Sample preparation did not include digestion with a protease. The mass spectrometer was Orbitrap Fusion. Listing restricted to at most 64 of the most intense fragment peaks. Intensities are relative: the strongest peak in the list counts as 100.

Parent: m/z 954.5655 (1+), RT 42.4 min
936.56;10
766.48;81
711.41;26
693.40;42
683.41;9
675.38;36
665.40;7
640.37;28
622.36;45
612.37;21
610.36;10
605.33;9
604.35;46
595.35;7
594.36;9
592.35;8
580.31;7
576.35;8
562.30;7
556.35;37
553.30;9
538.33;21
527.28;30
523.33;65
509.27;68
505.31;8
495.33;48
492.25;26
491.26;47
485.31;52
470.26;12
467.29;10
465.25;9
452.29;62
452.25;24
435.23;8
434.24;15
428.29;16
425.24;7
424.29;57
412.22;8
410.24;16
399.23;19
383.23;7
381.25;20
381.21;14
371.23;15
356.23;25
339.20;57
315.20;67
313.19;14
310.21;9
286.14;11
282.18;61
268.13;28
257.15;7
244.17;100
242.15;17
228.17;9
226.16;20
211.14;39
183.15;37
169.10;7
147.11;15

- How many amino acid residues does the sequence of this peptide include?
  The peptide has 10 residues.

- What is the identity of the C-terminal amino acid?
  Lysine, symbol K.

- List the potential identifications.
  STPLAGLAPK - 0.99

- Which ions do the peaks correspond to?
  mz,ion
147.11,y1
169.10,int(AP)
183.15,int(PL-CO)
211.14,int(PL)
226.16,y2-H2O
242.15,int(LAG)
244.17,y2
282.18,int(PLA)
286.14,b3
313.19,int(AGLA)
315.20,y3
339.20,int(PLAG)
371.23,a4
383.23,int(TPLA)
399.23,b4
428.29,y4
452.25,b5-H2O
452.29,int(PLAGL)
470.26,b5
485.31,y5
509.27,b6-H2O
523.33,int(PLAGLA)
527.28,b6
556.35,y6
612.37,a7
622.36,b7-H2O
640.37,b7
683.41,a8
693.40,b8-H2O
711.41,b8
766.48,y8
936.56,prec-H2O